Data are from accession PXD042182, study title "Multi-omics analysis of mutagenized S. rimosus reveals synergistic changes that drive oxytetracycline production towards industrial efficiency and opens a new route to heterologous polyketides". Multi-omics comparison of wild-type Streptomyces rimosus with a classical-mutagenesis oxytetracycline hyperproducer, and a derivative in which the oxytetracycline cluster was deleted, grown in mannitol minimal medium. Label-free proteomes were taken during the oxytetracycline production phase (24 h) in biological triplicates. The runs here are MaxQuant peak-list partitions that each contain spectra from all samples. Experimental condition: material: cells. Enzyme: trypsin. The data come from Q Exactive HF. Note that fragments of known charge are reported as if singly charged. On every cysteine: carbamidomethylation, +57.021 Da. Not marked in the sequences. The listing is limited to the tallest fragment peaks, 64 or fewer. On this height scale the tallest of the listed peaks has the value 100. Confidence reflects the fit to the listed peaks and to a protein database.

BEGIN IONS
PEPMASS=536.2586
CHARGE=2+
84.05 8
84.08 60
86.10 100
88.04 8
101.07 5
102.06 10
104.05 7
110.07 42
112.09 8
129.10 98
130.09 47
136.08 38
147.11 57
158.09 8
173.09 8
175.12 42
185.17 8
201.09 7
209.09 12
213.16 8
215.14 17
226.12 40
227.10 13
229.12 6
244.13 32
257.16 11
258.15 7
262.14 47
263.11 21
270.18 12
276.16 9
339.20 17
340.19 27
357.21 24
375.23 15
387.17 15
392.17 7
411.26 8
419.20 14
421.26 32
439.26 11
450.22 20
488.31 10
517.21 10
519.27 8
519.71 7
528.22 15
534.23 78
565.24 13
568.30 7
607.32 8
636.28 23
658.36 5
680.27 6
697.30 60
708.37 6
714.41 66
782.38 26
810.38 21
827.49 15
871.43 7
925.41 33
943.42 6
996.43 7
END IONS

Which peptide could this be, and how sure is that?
{"RFDDYLDK": "99%"}

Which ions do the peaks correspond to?
immonium L/I 86.10 | y1-H2O 129.10 | b4 534.23 | b5 697.30 | immonium K-NH3 84.08 | y1 147.11 | y1-NH3 130.09 | y2 262.14 | immonium Y 136.08 | b7 925.41 | y2-H2O 244.13 | a6 782.38 | y3-H2O 357.21 | b6 810.38 | y3 375.23 | b3 419.20 | b4-NH3 517.21 | immonium D 88.04 | immonium R-NH3 112.09 | int. LD 229.12 | b5-NH3 680.27

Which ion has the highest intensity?
The ion immonium L/I gives the peak at m/z 86.10; it corresponds to the immonium ion of leucine or isoleucine.